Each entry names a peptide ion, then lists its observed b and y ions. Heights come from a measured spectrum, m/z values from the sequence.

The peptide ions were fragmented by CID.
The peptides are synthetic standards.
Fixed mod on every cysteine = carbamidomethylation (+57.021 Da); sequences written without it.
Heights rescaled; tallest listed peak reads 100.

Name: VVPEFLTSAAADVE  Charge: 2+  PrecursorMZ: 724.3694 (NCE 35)
[
247.129 [18] (y2)
296.197 [1] (b3)
362.156 [29] (y3)
425.239 [8] (b4)
433.193 [32] (y4)
504.230 [42] (y5)
572.308 [22] (b5)
575.267 [21] (y6)
662.299 [52] (y7)
685.392 [98] (b6)
763.347 [76] (y8)
786.440 [59] (b7)
873.472 [23] (b8)
876.431 [25] (y9)
944.509 [63] (b9)
1015.546 [67] (b10)
1023.499 [26] (y10)
1086.583 [99] (b11)
1152.542 [5] (y11)
1201.610 [100] (b12)
1249.595 [11] (y12)
1300.678 [54] (b13)
1348.663 [1] (y13)
]

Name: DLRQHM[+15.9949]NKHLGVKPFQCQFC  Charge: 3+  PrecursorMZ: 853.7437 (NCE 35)
[
326.117 [18] (y2)
385.219 [4] (b3)
399.190 [2] (b6++)
454.175 [3] (y3)
456.211 [3] (b7++)
513.278 [5] (b4)
520.259 [12] (b8++)
588.788 [6] (b9++)
607.278 [4] (y9++)
614.206 [17] (y4)
635.789 [2] (y10++)
645.330 [48] (b10++)
650.337 [14] (b5)
673.841 [7] (b11++)
692.331 [12] (y11++)
723.375 [81] (b12++)
742.265 [11] (y5)
760.860 [37] (y12++)
787.423 [100] (b13++)
797.372 [29] (b6)
835.949 [12] (b14++)
889.333 [3] (y6)
909.483 [24] (b15++)
911.415 [8] (b7)
955.447 [8] (y15++)
973.513 [44] (b16++)
986.386 [61] (y7)
1023.977 [4] (y16++)
1039.510 [30] (b8)
1053.528 [16] (b17++)
1088.006 [5] (y17++)
1114.481 [26] (y8)
1117.557 [71] (b18++)
1166.056 [1] (y18++)
1176.569 [5] (b9)
1191.091 [48] (b19++)
1213.549 [5] (y9)
1222.599 [1] (y19++)
1270.571 [35] (y10)
1289.653 [1] (b10)
1346.675 [1] (b11)
1383.655 [19] (y11)
1445.743 [2] (b12)
1520.714 [6] (y12)
1573.838 [1] (b13)
1648.809 [1] (y13)
1762.852 [1] (y14)
]

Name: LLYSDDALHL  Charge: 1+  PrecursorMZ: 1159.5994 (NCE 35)
[
382.245 [3] (y3)
390.239 [1] (b3)
453.282 [5] (y4)
477.271 [1] (b4)
568.309 [7] (y5)
592.298 [2] (b5)
683.336 [4] (y6)
707.325 [2] (b6)
770.368 [8] (y7)
778.362 [17] (b7)
891.446 [18] (b8)
933.431 [13] (y8)
1028.505 [100] (b9)
1046.515 [16] (y9)
]